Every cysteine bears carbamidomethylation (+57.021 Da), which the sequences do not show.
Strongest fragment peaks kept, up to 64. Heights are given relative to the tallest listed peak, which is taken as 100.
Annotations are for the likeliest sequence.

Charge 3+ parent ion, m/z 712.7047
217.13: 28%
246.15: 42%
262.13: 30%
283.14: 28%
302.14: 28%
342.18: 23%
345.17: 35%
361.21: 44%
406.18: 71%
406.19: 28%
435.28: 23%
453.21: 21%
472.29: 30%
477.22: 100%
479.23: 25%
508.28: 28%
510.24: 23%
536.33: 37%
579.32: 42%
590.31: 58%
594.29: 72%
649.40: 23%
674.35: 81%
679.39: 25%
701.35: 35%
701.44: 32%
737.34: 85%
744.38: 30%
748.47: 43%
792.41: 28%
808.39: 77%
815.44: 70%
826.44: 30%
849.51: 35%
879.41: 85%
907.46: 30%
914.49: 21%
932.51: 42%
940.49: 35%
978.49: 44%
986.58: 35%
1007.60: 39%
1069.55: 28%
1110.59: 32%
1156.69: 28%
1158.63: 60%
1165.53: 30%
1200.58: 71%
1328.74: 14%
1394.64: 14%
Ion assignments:
| m/z | ion |
|---|---|
| 246.15 | y2 |
| 406.19 | y3 |
| 477.22 | y4 |
| 590.31 | y5 |
| 737.34 | y6 |
| 808.39 | y7 |
| 879.41 | y8 |
| 978.49 | y9 |
| 594.29 | b5 |
| 1158.63 | b11 |
| 1328.74 | b13 |
Suggested sequence: VAIYM[Oxidation]PVSPLAVAAM[Oxidation]LACAR [0.90]
Precursor error: -0.9 ppm; Observed mass: 2135.092 Da

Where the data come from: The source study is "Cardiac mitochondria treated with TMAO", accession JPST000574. Taxon: Mus musculus. Conditions of this sample: run type: fraction series; material: cardiac mitochondria; extract: SDS-PAGE in-gel tryptic digest. Digested with trypsin. Run on TripleTOF 5600.